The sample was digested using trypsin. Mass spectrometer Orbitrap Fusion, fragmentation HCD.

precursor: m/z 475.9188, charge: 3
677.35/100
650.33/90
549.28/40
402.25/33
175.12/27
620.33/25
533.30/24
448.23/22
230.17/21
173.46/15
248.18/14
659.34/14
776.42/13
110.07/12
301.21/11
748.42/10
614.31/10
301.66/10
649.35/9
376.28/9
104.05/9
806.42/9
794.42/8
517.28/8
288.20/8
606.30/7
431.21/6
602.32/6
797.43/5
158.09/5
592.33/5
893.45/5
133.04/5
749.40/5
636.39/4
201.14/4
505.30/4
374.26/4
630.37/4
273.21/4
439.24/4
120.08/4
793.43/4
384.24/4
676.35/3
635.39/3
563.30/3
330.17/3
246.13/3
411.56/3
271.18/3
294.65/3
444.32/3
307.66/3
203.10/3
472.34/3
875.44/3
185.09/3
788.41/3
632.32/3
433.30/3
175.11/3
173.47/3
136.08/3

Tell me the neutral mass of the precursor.
Mass (neutral) 1424.735 Da, computed as (m/z − 1.00728) × 3.

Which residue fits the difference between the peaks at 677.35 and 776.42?
Here the gap is 99.07, a match for valine (V) with its residue mass of 99.07.

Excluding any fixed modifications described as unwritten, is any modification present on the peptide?
Yes, list a TMT 6/10/11-plex tag on the N-terminus and carbamidomethylation on C9.

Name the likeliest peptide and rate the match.
(tmt)-ATMSGVTTC(cam)LR
Posterior probability: 99%
Could also be: none

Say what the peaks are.
175.12 is y(1); 288.20 is y(2); 448.23 is y(3); 549.28 is y(4); 650.33 is y(5); 749.40 is y(6); 806.42 is y(7); 893.45 is y(8); 301.21 is b(1); 402.25 is b(2); 533.30 is b(3); 620.33 is b(4); 677.35 is b(5); 776.42 is b(6); 158.09 is y(1)-NH3; 271.18 is y(2)-NH3; 431.21 is y(3)-NH3; 632.32 is y(5)-H2O; 788.41 is y(7)-H2O; 875.44 is y(8)-H2O; 384.24 is b(2)-H2O; 602.32 is b(4)-H2O; 659.34 is b(5)-H2O; 273.21 is a(1); 374.26 is a(2); 505.30 is a(3); 592.33 is a(4); 649.35 is a(5); 748.42 is a(6); 175.11 is internal-TT-CO; 185.09 is internal-TT-H2O; 203.10 is internal-TT; 104.05 is immonium M; 133.04 is immonium C(cam); 230.17 is whole tag

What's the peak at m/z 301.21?
m/z 301.21 is b(1): the first residue (A), charge 1+.